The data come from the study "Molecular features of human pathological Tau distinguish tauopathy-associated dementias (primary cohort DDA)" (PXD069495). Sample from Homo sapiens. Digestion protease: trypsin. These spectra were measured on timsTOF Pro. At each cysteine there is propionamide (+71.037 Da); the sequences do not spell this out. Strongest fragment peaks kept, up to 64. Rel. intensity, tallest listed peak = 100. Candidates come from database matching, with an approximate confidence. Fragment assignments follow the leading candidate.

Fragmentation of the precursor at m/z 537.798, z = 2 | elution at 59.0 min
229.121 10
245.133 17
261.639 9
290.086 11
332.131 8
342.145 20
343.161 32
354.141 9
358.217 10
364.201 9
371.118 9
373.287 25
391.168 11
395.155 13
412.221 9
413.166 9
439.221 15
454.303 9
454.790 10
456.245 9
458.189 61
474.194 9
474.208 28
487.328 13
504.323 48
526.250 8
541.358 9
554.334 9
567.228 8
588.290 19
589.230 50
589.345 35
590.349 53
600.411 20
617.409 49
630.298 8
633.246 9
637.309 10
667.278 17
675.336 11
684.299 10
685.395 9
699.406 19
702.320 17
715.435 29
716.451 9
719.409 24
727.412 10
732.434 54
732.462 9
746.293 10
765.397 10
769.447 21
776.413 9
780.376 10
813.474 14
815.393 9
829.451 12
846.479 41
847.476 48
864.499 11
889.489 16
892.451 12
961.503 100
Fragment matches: 373.287 is y3 +LIK | 504.323 is y4 +M | 617.409 is y5 +I | 732.434 is y6 +D | 846.479 is y7 +N | 961.503 is y8 +D | 229.121 is b2 +LD | 343.161 is b3 +N | 458.189 is b4 +D | 702.320 is b6 +IM | 815.393 is b7 +L | 829.451 is y7-NH3 | 684.299 is b6-H2O | 358.217 is internal-IML
Possible sequences:
  LDNDIMLIK: almost certain
Matched intensity: 39%
Cleavages seen: 7 of 8
Measured neutral mass: 1073.581 Da
Order not shown by the fragments: I8-K9